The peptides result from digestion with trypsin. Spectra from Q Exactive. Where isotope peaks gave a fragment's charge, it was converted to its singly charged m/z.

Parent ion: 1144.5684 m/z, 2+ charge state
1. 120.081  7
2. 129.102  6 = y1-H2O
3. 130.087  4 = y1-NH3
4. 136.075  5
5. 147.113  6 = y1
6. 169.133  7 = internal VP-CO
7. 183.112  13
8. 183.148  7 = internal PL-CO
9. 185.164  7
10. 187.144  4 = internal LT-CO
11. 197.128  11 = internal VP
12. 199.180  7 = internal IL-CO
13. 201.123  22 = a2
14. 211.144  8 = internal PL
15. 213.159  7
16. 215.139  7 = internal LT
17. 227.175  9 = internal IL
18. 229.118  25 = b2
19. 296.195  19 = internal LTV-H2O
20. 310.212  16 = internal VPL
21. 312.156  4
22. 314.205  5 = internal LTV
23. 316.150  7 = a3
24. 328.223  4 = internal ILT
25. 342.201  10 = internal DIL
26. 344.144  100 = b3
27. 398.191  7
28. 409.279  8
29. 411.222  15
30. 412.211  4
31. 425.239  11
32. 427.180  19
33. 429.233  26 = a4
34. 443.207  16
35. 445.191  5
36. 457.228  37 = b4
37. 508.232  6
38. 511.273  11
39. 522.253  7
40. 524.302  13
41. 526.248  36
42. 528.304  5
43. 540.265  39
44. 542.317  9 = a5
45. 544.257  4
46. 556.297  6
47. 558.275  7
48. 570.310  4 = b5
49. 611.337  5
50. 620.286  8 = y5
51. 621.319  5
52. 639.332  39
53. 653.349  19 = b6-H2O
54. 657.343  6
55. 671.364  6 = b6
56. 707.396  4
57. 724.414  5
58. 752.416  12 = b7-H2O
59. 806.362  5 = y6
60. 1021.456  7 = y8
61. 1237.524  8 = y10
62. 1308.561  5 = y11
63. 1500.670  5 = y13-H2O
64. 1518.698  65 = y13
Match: LDDILTVPLATDTNWTDEQK, very high, 99%
Modifications: none
Elemental formula: C100H158N24O37
Precursor error: +0.1 ppm
Explained intensity: 61%
Precursor neutral mass: 2287.122 Da
Order not shown by the fragments: L1-D2, P8-L9, T11-D12, T13-N14, T16-Q19